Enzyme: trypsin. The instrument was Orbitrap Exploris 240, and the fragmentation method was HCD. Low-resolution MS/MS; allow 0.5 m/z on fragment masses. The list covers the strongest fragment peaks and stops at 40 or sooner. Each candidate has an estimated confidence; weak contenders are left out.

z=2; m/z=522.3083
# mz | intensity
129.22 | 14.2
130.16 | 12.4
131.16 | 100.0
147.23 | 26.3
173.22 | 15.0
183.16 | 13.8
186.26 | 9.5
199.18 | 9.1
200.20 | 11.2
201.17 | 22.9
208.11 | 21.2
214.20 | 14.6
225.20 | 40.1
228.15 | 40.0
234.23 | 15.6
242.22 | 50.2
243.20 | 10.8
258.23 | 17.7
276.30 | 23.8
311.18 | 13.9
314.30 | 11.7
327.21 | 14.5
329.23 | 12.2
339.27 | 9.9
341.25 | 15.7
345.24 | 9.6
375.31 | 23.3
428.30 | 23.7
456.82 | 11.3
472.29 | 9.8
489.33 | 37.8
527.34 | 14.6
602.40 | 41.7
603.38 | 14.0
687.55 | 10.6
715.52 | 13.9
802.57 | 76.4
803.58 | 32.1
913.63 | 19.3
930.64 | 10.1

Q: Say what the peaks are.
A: y1 +K 147.23, y2 +E 276.30, y3 +V 375.31, y4 +N 489.33, y5 +L 602.40, y6 +I 715.52, y7 +S 802.57, y8 +Q 930.64, b2 +LQ 242.22, b3 +S 329.23, y1-H2O 129.22, y2-H2O 258.23, y4-NH3 472.29, b2-NH3 225.20, b3-H2O 311.18, a2 214.20, y5 isotope 603.38, y7 isotope 803.58

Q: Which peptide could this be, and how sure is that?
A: LQSILNVEK, probability 0.99

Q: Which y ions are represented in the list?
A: y1, y2, y3, y4, y5, y6, y7 and y8.

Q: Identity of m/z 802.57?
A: m/z 802.57 = y7; the last 7 residues (SILNVEK), charge 1+.

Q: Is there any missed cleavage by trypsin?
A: No missed sites.

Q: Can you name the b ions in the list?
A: b2 and b3.